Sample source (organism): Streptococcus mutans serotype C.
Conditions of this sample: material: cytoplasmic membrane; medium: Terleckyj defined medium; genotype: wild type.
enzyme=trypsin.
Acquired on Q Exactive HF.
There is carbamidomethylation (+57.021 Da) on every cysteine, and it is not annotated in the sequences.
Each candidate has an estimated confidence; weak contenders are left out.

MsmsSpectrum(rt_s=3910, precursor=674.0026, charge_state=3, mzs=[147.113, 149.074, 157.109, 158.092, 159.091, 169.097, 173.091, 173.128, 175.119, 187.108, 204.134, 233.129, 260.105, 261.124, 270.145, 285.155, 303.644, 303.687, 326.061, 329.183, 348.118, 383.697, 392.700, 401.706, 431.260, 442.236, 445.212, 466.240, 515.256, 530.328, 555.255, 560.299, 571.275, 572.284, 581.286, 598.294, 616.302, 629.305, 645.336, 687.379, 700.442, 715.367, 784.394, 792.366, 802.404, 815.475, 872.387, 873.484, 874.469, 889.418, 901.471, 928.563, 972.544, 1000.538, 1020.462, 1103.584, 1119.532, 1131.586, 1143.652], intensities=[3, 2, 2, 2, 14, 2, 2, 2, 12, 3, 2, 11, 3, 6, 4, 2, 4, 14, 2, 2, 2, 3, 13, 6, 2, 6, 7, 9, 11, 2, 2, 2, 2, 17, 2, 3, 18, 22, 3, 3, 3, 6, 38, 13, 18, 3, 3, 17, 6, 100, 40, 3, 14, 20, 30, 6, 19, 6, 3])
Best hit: RASAETVSVVMPYYGYAR
Probability correct: 0.99
Close rivals: none
Modifications: none | Chemical formula: C90H138N24O27S | Theoretical neutral mass: 2018.9884 Da | Explained intensity: 81% | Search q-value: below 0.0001 | Protein: Ribose-phosphate pyrophosphokinase 1 (prs1, Q8DWM2) | Position in protein: 81-98 | Taxon: Streptococcus mutans
Peaks accounted for: {"889.418": "y(7)", "901.471": "b(9)", "784.394": "b(8)-H2O", "1020.462": "y(8)", "629.305": "y(5)", "1000.538": "b(10)", "1119.532": "y(9)", "616.302": "b(6)", "802.404": "b(8)", "873.484": "a(9)", "972.544": "a(10)", "392.700": "b(8)-H2O^2", "792.366": "y(6)", "175.119": "y(1)", "233.129": "int(PY-CO)", "515.256": "b(5)", "466.240": "y(4)", "445.212": "y(7)^2", "1103.584": "a(11)", "401.706": "b(8)^2", "715.367": "b(7)", "442.236": "b(9)-H2O^2", "261.124": "int(PY)", "1131.586": "b(11)", "598.294": "b(6)-H2O", "872.387": "y(7)-NH3", "687.379": "a(7)", "187.108": "int(VS)", "158.092": "b(3)^2", "169.097": "int(VS-H2O)", "157.109": "y(1)-H2O"}